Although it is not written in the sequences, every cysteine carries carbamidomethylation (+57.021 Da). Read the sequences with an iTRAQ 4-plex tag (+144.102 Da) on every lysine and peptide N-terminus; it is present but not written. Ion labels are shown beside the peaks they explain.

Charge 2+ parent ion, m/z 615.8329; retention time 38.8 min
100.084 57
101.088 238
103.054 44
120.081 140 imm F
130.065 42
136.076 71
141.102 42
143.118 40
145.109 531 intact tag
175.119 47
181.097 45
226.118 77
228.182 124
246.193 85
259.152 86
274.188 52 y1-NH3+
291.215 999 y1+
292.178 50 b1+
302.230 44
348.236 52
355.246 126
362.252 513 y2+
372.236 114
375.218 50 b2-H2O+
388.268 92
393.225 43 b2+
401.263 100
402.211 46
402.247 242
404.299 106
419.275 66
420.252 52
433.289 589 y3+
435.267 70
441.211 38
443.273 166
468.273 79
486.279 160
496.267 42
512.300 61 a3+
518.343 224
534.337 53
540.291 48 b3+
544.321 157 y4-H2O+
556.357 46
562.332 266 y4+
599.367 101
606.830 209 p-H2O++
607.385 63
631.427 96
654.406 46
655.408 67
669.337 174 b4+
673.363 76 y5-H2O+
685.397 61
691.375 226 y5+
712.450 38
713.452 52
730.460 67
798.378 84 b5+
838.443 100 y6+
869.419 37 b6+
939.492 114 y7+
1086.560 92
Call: FTFEEAAK (confidence 99%)
Modified residues: only the fixed ones; Chemical formula: C52[13C]6H87N11[15N]2O16; Monoisotopic mass: 1229.6536 Da; Cleavages seen: 7 of 7; Source protein: Versican core protein (VCAN, P13611); Neutral mass: 1229.651 Da; Residues whose order the peaks leave open: none

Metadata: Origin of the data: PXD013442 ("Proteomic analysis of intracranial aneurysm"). Organism of origin: Homo sapiens. Conditions of this sample: material: brain vessel tissue; groups in itraq mix: control and three intracranial aneurysm subgroups (pooled). Proteolysis was carried out with trypsin. Run on LTQ Orbitrap, fragmented with HCD.